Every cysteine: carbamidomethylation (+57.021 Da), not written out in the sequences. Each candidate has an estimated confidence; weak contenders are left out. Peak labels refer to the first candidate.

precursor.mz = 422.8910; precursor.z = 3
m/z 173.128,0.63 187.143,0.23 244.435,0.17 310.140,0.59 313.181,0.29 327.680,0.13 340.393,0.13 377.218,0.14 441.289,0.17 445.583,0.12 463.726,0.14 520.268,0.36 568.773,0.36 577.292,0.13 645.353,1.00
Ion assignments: y4++ 313.18 | y7++ 463.73 | y8++ 520.27 | y9-NH3++ 568.77 | y9++ 577.29
Rank 1: LNLGEDFFRR (prob. 0.90)
Elemental formula: C57H87N17O16 | Monoisotopic mass: 1265.6517 Da | Precursor mass error: -0.4 ppm | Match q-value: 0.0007 | Source protein: tRNA (32-2'-O)-methyltransferase regulator THADA (CELE_Y92H12A.5, W6RTG0) | Position in protein: 168-177 | Taxon: Caenorhabditis elegans

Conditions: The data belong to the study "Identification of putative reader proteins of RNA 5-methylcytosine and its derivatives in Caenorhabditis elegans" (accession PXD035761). Sample source (organism): Caenorhabditis elegans. Sample details: material: whole worm lysate, RNA bait pulldown; time: gravid adult; medium: NGM plates with E. coli HB101. Peptides were generated by digestion with trypsin. The data come from Q Exactive. Fragments with a clear isotope pattern were recalculated as singly charged ions.